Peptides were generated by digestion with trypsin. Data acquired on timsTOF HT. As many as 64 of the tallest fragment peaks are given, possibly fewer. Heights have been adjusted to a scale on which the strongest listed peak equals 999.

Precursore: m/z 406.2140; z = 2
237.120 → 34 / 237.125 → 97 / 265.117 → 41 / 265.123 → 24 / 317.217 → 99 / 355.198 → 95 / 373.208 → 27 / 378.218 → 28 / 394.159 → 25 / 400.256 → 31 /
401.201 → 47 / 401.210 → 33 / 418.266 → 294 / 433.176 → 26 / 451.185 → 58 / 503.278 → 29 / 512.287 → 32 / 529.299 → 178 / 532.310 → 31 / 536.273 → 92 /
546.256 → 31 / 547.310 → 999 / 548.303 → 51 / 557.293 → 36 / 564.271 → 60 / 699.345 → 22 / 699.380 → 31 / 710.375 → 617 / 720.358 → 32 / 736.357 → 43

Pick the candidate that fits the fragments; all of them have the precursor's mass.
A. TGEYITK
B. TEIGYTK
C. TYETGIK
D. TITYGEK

Answer: C

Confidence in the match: 99%
Fragment matches:
y3 317.217
y4 418.266
y5 547.310
y6 710.375
b2 265.117
b3 394.159
y4-H2O 400.256
y5-H2O 529.299
a2 237.125
internal ETGI 401.201
internal YETG 451.185